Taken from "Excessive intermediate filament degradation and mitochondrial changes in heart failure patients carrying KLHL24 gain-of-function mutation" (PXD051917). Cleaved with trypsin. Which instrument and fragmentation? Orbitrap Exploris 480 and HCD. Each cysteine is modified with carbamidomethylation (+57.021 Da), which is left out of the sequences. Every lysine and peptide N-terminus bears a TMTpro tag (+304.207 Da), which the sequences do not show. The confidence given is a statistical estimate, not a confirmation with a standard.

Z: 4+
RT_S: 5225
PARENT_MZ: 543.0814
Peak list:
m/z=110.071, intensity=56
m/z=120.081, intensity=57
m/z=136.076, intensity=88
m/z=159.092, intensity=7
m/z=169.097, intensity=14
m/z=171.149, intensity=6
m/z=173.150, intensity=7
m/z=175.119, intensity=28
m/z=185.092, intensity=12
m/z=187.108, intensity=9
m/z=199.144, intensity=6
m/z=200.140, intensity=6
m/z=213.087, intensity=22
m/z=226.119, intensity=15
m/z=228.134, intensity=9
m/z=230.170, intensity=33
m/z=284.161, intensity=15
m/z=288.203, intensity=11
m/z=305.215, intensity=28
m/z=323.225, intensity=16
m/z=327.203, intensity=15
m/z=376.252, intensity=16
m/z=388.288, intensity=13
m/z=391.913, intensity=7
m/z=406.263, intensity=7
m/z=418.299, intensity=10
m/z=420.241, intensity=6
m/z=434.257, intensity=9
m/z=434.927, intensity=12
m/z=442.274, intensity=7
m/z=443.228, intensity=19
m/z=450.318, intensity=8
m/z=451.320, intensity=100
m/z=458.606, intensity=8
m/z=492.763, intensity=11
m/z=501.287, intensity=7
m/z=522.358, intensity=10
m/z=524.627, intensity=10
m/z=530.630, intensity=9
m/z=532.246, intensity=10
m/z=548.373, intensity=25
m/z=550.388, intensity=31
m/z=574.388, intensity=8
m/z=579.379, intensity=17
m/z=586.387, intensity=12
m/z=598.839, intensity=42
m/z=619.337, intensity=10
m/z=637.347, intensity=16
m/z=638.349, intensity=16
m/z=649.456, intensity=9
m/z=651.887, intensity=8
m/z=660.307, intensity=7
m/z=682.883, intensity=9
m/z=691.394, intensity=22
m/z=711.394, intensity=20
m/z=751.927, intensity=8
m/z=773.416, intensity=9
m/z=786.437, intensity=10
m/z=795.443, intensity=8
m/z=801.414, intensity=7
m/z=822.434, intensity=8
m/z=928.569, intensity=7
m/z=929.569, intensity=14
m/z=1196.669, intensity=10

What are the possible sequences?
HRDGDVVLPAGVVVK (near certain, 99%)

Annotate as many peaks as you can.
m/z 451.320: y1 +K
m/z 550.388: y2 +V
m/z 649.456: y3 +V
m/z 442.274: b1 +H
m/z 443.228: b5(2+)
m/z 492.763: b6(2+) +V
m/z 1196.669: b8 +VL
m/z 598.839: b8(2+)
m/z 682.883: b10(2+) +PA
m/z 711.394: b11(2+) +G
m/z 751.927: b12-18(2+)
m/z 226.119: PAG internal
m/z 228.134: AGV internal
m/z 327.203: AGVV internal
m/z 110.071: imm H
m/z 305.215: whole tag

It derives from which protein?
Smad nuclear-interacting protein 1 (SNIP1, Q8TAD8), residues 16 to 30.

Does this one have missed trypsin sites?
1 altogether: after R2.